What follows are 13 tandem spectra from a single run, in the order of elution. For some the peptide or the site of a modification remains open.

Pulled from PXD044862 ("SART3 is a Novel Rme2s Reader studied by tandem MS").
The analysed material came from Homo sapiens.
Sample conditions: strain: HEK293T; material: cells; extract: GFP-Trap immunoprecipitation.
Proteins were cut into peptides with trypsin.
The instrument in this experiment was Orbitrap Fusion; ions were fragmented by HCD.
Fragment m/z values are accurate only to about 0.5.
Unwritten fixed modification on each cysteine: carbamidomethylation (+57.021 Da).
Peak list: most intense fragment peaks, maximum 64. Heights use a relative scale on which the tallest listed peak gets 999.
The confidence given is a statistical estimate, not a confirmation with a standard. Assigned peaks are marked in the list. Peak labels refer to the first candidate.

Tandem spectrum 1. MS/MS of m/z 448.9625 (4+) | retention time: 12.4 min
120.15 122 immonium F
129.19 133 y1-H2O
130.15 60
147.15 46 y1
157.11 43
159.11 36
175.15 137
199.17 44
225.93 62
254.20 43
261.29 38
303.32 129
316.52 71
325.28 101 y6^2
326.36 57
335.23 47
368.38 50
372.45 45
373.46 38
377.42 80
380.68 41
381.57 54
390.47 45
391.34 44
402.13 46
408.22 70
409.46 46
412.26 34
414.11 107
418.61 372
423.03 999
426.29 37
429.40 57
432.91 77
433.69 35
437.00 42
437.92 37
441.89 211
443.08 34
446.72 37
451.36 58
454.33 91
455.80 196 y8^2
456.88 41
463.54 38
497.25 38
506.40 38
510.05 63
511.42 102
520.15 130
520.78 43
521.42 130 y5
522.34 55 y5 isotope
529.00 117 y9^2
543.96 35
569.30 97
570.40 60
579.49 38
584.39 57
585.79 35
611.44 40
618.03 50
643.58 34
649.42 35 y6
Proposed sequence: TMFKDLM(+15.99)NM(+15.99)QSSSLK 0.90; TM(+15.99)FKDLMNM(+15.99)QSSSLK 0.05
The peaks do not settle the modification site.

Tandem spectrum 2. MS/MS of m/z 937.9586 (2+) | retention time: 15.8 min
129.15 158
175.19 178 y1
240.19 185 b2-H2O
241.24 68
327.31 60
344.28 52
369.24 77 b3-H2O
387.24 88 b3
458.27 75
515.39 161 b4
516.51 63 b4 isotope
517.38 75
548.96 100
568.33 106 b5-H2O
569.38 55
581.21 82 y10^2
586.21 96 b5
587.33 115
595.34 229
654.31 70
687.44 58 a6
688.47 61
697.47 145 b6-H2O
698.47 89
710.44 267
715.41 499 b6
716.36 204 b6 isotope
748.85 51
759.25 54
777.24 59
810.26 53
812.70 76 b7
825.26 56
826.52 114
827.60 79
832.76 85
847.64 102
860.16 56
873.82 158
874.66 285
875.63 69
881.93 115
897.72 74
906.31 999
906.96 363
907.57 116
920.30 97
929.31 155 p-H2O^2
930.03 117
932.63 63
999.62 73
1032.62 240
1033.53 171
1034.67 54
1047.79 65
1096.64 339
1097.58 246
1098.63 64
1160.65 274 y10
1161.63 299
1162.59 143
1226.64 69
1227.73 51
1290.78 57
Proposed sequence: KEEKAEPPQAM(+15.99)NALM(+15.99)R 0.99

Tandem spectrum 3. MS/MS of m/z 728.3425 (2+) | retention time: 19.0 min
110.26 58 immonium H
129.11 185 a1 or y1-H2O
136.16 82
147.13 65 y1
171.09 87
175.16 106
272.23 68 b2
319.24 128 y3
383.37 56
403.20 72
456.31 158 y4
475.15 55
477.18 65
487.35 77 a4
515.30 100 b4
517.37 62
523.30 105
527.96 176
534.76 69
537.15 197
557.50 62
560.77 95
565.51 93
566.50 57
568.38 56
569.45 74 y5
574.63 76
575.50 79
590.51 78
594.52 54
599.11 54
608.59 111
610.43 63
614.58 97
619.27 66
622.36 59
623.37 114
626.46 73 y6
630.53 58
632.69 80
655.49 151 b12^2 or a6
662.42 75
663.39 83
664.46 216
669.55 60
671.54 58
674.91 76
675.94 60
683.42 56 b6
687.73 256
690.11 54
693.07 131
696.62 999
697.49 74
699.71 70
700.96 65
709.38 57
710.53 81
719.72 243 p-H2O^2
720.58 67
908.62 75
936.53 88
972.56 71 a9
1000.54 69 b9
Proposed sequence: RDGWPAM(+15.99)GIHGDK 0.99

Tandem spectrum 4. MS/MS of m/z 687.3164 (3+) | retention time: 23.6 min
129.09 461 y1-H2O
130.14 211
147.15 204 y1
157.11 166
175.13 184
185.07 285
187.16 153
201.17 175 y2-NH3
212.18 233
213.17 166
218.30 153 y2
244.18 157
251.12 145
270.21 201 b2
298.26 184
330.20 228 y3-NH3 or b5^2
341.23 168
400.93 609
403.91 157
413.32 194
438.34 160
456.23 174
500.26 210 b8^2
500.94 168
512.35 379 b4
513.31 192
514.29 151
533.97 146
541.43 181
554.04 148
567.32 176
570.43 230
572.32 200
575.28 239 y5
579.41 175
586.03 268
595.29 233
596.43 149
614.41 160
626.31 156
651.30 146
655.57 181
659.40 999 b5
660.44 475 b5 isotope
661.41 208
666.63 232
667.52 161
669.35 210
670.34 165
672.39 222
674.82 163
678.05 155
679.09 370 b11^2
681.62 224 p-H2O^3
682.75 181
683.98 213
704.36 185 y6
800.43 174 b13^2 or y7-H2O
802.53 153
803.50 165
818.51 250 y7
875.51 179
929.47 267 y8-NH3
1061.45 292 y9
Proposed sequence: LRLEM(+15.99)PNEDQNENNEAK 0.99

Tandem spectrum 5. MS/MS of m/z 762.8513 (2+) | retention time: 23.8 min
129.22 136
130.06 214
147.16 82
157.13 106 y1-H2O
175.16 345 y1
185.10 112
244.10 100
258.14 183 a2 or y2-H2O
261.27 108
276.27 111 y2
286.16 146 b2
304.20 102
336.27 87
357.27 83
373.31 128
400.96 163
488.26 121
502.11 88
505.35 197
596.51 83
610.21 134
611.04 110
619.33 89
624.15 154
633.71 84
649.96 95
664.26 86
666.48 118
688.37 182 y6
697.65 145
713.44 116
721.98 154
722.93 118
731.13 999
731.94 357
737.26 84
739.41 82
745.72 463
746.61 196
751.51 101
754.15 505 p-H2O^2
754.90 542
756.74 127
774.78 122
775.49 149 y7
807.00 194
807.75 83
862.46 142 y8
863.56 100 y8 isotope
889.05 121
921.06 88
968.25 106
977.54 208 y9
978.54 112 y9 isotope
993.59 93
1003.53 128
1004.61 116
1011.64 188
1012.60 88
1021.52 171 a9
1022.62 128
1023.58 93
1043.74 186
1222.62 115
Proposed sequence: ERM(+15.99)DDSSVLEATR 0.99

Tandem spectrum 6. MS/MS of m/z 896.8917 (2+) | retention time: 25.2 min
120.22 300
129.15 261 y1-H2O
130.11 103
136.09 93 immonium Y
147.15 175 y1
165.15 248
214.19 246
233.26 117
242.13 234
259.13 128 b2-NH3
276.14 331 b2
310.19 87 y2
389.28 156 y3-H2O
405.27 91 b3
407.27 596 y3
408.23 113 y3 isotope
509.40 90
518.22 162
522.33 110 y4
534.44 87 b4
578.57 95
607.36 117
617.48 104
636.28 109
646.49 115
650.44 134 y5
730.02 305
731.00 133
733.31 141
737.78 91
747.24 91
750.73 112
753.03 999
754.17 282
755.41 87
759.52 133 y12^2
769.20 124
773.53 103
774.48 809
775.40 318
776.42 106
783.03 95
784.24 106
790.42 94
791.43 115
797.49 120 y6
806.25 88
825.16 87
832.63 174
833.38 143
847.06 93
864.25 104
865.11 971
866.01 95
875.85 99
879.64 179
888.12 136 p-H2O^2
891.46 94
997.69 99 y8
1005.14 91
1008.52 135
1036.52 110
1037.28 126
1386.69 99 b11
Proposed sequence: FQEEM(+15.99)DTVM(+15.99)KDPYK 0.99

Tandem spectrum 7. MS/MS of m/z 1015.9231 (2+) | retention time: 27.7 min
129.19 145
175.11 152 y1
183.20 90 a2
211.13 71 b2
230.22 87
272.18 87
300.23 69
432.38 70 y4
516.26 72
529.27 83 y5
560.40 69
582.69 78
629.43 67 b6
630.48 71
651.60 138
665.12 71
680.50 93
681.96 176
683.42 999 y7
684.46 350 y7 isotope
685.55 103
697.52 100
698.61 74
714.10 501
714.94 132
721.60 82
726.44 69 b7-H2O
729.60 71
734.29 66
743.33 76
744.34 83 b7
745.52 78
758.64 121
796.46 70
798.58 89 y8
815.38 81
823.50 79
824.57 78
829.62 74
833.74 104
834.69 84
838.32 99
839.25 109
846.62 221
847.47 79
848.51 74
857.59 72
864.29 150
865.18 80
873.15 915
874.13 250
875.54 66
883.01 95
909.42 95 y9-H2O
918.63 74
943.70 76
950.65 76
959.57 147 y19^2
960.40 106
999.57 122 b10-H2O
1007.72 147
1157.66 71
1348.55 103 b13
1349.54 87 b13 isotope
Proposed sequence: LPSDTDDSDASEDPGPGAER 0.90

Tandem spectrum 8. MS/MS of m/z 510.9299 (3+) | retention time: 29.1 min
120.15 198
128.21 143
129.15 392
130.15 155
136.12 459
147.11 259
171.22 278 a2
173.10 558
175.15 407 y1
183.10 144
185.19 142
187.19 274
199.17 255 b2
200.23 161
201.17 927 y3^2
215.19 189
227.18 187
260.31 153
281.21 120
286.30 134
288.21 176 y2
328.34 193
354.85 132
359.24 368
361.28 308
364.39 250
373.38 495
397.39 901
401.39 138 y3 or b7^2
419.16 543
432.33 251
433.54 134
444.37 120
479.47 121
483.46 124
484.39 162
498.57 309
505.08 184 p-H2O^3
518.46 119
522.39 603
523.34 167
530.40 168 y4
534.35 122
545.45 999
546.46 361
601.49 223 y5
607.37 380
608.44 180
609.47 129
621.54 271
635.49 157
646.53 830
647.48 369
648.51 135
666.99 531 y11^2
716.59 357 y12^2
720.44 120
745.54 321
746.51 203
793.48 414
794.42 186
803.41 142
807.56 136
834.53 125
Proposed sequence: VVDRDSEEAEIIR 0.90

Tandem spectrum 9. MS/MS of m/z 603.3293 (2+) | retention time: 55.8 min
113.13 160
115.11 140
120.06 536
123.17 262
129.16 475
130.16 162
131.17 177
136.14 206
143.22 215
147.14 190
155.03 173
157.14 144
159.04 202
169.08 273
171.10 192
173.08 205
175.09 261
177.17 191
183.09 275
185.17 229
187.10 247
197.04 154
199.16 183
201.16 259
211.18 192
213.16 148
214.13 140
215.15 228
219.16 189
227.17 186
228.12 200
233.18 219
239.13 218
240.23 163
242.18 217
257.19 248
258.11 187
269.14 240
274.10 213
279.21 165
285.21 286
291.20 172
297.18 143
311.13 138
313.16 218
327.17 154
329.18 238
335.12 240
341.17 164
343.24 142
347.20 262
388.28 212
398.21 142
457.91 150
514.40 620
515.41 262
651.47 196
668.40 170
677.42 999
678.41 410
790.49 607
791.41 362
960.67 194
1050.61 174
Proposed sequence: unassigned

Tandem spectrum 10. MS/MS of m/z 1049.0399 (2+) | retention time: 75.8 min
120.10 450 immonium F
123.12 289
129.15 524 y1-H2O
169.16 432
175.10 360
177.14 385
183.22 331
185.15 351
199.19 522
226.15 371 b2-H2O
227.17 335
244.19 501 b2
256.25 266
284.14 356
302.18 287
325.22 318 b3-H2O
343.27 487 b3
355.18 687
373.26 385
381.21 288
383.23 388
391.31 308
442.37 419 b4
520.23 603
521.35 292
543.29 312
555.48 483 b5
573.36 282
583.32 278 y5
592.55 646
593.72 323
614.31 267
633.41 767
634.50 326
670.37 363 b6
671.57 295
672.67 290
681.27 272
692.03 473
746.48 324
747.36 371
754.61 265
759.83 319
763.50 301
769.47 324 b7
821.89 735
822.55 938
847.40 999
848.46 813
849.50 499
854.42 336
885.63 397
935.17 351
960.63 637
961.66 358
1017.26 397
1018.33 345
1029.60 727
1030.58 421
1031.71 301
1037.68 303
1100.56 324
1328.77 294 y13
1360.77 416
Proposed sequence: DKVVLDVGSGTGILCM(+15.99)FAAK 0.90

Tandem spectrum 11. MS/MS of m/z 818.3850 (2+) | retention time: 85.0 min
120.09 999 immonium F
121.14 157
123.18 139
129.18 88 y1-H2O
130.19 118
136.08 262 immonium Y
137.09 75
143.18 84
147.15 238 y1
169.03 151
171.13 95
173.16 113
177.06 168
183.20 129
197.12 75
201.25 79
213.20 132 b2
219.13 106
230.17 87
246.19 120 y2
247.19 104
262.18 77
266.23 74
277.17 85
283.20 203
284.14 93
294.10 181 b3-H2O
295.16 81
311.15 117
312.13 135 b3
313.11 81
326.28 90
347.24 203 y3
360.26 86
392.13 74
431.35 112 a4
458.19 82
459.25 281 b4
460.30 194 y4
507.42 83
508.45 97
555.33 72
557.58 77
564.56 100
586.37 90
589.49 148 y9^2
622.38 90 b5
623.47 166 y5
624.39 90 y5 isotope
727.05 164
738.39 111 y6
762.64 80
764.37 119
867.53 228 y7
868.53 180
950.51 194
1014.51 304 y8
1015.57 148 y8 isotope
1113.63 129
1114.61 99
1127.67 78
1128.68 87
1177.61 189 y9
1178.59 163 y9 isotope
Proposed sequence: (-17.03)-QTVFYM(+15.99)EDYLTVK 0.99

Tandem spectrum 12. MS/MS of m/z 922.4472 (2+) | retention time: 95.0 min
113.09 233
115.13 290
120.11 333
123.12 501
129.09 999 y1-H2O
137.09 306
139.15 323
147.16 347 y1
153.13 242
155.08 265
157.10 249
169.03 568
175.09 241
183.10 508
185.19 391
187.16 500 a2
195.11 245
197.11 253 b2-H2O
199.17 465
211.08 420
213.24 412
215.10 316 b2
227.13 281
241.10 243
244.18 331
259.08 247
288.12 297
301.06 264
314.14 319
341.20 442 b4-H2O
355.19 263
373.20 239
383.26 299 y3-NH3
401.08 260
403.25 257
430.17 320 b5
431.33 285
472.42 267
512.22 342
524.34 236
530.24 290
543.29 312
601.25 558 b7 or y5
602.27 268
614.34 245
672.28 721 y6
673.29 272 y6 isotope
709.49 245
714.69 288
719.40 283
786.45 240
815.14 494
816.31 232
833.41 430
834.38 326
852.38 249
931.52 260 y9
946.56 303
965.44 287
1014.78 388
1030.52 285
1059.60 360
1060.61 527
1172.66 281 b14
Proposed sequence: (+42.01)-ATSGANGPGSATASASNPRK 0.90

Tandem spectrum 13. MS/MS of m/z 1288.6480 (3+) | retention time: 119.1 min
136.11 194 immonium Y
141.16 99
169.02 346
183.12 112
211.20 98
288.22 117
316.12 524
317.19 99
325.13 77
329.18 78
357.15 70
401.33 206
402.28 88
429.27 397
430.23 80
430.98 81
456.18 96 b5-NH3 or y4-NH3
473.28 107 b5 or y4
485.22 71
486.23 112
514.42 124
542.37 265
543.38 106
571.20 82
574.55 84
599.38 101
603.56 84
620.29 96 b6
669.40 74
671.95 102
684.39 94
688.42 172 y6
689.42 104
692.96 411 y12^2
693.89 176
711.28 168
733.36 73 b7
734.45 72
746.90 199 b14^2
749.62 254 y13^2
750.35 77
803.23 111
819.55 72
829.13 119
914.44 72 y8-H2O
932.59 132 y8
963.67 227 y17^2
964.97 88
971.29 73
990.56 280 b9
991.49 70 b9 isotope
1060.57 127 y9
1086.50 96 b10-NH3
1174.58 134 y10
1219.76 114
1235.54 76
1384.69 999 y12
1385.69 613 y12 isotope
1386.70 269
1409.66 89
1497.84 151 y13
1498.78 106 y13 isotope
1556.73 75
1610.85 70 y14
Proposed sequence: NSEAAM(+15.99)LQELNFGAYLGLPAFLLPLNQEDNTNLAR 0.90